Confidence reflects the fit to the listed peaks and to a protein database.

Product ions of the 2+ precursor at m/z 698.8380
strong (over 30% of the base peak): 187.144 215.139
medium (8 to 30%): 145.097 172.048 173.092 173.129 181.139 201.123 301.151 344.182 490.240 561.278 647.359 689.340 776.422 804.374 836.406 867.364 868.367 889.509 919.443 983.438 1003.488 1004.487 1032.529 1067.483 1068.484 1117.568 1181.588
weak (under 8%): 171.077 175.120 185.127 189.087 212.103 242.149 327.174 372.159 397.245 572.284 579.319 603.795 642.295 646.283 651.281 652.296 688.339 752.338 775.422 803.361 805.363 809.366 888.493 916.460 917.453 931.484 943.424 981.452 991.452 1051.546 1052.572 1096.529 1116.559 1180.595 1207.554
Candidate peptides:
  TAQIM[Oxidation]FQAYGDK[Label:13C(6)15N(2)] | high
Calculated monoisotopic mass: 1395.6584 Da
Share of listed intensity explained: 20%
Cleavages seen: 8 of 11
Source protein: Acetyl-CoA carboxylase 1 (ACACA, Q13085)
Protein positions: 1553-1564
Order not shown by the fragments: T1-A2, G10-K12
Interpreted peaks: y3 +GDK[Label:13C(6)15N(2)] = 327.17; y4 +Y = 490.24; y6 +QA = 689.34; y8 +M[Oxidation]F = 983.44; y9 +I = 1096.53; b2 +TA = 173.09; b3 +Q = 301.15; b5 +IM[Oxidation] = 561.28; b7 +FQ = 836.41; y8-CH4SO = 919.44; y9-CH4SO = 1032.53; y10-NH3 = 1207.55; y10-H2O²⁺ = 603.80; a2 = 145.10

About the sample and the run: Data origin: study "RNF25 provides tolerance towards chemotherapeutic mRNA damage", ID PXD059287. The sample under study is from Homo sapiens. The sample: strain: HAP1; material: cells; dose: 5 µM; time: 4 hours; extract: diGly (ubiquitin remnant) peptide enrichment. Protein cleavage by trypsin. For these measurements the instrument was Q Exactive Plus and fragmentation was done by HCD.